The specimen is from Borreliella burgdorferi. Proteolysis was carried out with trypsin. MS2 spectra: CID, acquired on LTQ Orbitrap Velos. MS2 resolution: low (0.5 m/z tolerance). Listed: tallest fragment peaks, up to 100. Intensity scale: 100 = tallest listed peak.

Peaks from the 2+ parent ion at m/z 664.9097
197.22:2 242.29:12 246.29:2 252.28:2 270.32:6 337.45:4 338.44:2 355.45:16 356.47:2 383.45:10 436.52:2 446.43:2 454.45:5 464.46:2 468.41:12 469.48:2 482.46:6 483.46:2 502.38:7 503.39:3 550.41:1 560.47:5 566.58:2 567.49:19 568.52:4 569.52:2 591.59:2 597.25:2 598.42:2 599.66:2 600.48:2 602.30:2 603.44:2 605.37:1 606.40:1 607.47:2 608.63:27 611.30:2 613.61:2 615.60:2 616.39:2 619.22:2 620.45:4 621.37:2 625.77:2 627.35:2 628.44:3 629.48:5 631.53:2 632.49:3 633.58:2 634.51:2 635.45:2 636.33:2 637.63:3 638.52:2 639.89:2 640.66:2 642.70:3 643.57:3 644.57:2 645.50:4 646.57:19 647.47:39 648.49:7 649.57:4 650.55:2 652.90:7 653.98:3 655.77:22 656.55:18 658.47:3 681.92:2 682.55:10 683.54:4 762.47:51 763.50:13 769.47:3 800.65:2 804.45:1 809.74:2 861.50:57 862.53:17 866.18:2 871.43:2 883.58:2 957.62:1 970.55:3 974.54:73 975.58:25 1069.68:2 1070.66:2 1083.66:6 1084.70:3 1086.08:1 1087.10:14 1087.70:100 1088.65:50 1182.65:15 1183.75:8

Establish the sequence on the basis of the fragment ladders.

The 2+ precursor at m/z 664.9097 corresponds to a neutral mass of 1327.805 Da.

From the C-terminus, the y series, with water plus one proton (19.018) as its origin:
y2 246.29: +227.27 = possibly A + R, or K/Q + V, or L/I + N
y4 446.43: +200.14 = possibly A + E, or L/I + S, or T + V
y5 560.47: +114.04 = N
y6 647.47: +87.00 = S
y7 762.47: +115.00 = D
y8 861.50: +99.03 = V
y9 974.54: +113.04 = L/I
y10 1087.70: +113.16 = L/I
Step from the final y ion to the whole peptide (MH+): 241.11 = possibly K/Q + L/I

Here is the b series, read from the N-terminus and starting from a proton (1.007):
b2 242.29: +241.28 = possibly K/Q + L/I
b3 355.45: +113.16 = L/I
b4 468.41: +112.96 = L/I
b5 567.49: +99.08 = V
b6 682.55: +115.06 = D
b7 769.47: +86.92 = S
b8 883.58: +114.11 = N
b9 970.55: +86.97 = S
b10 1083.66: +113.11 = L/I
b11 1182.65: +98.99 = V
Gap from the last b ion to MH+ - H2O: 128.15 = K/Q

Partial sequence: <241.28>LLVDSNSLV(K/Q). Any L could be I.

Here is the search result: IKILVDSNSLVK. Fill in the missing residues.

The gap of 241.28 is IK, calculated 241.179.
Whole peptide: calculated 1327.808 Da, measured 1327.805.

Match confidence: confident
Fragment ions:
b2: 242.29
y2: 246.29
b3-18: 337.45
b3: 355.45
b3 isotope: 356.47
y4: 446.43
b4: 468.41
b4 isotope: 469.48
y5: 560.47
b5: 567.49
b5 isotope: 568.52
y11^2+: 608.63
y6-18: 629.48
y6: 647.47
y6 isotope: 648.49
prec-18^2+: 655.77
b6: 682.55
b6 isotope: 683.54
y7: 762.47
y7 isotope: 763.50
b7: 769.47
y8: 861.50
y8 isotope: 862.53
b8: 883.58
b9: 970.55
y9: 974.54
y9 isotope: 975.58
y10-18: 1069.68
b10: 1083.66
b10 isotope: 1084.70
y10: 1087.70
y10 isotope: 1088.65
b11: 1182.65
b11 isotope: 1183.75